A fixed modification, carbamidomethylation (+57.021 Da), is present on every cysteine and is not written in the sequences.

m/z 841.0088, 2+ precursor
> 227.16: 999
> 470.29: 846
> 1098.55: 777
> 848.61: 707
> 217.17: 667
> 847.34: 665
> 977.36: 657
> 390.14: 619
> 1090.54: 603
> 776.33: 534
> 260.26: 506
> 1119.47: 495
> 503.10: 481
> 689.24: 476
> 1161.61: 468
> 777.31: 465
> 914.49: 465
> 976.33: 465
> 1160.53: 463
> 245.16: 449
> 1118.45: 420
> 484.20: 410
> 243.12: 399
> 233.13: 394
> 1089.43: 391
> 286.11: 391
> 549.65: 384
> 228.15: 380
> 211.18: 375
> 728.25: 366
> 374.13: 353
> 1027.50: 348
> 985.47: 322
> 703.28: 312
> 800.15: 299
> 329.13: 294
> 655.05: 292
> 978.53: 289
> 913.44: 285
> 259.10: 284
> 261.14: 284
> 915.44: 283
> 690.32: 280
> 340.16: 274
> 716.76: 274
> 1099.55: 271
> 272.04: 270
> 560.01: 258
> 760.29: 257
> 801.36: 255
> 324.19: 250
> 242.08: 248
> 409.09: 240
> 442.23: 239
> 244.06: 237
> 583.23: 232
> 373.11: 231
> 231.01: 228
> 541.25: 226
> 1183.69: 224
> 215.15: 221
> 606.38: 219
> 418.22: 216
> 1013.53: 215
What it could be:
1) RWEVLETAILPLIK [90%]
Calculated mass: 1679.9974 Da
Backbone bonds with an ion: 6 of 13
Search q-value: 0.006
From protein: Chemotaxis protein methyltransferase (cheR, P31105)
Position in protein: 77-90
Neutral mass: 1680.003 Da
Order taken from the database: R1-T7, I13-K14
Peak annotations:
260.26: y2
373.11: y3
470.29: y4
583.23: y5
914.49: b7
985.47: b8
1098.55: b9
606.38: b10++
655.05: b11++
242.08: y2-H2O
1183.69: a10
915.44: b7 13C
1099.55: b9 13C

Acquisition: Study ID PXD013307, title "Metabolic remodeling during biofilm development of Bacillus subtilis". The sample was sourced from Bacillus subtilis subsp. subtilis NCIB 3610 = ATCC 6051 = DSM 10. Sample conditions: strain: NCIB 3610; material: pellicle biofilm cells; time: 28 h. Protease used: trypsin. Precursors were fragmented using HCD. Fragment m/z values are accurate only to about 0.5.